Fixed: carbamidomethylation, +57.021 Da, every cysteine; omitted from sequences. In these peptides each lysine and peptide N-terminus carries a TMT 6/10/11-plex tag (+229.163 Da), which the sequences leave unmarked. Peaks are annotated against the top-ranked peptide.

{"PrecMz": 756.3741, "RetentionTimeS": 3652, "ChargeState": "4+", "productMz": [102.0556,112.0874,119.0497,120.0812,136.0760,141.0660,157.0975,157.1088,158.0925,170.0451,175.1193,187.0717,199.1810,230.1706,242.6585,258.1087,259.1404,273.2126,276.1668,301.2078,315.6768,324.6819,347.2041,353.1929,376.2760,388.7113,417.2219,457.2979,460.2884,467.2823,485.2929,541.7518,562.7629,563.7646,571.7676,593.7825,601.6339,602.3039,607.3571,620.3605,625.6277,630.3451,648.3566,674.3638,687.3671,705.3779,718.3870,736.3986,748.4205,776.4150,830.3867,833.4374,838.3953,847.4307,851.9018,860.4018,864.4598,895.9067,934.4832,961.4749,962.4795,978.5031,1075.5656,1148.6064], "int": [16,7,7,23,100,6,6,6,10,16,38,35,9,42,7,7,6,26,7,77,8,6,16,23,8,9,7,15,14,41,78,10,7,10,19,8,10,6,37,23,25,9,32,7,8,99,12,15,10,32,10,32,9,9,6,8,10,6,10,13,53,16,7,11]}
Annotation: 175.12 (y1) | 276.17 (y2) | 347.20 (y3) | 460.29 (y4) | 607.36 (y5) | 736.40 (y6) | 864.46 (y7) | 978.50 (y8) | 1148.61 (y10) | 860.40 (y15++) | 301.21 (b1) | 485.29 (b3) | 648.36 (b4) | 705.38 (b5) | 776.42 (b6) | 833.44 (b7) | 962.48 (b8) | 1075.57 (b9) | 157.11 (y1-H2O) | 158.09 (y1-NH3) | 259.14 (y2-NH3) | 718.39 (y6-H2O) | 847.43 (y7-NH3) | 961.47 (y8-NH3) | 467.28 (b3-H2O) | 630.35 (b4-H2O) | 687.37 (b5-H2O) | 273.21 (a1) | 457.30 (a3) | 620.36 (a4) | 748.42 (a6) | 934.48 (a8) | 187.07 (int GE) | 258.11 (int QE) | 102.06 (Imm-E) | 112.09 (Imm-R-NH3) | 120.08 (Imm-F) | 136.08 (Imm-Y) | 230.17 (cleaved tag)
Rank 1: APSYGAGELLDFSLADAVNQEFLATR plus a calcium ion in place of two protons (+37.947 Da), site not determined
Assignment confidence: 90%
Protein: Desmin (Des, P31001)
Residues: 79-104
Organism: Mus musculus

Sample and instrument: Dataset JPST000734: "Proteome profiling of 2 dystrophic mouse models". Organism of origin: Mus musculus. Conditions of this sample: strain: C57BL/6 background; material: tibialis anterior muscle; health: mixed: healthy and Duchenne muscular dystrophy models; time: 80 weeks of age; multiplexed genotypes: wild type, mdx, mdx52 (3 mice each); fraction: IEF fraction 02. Digestion enzyme: trypsin. Fragmentation: HCD; instrument: Q Exactive.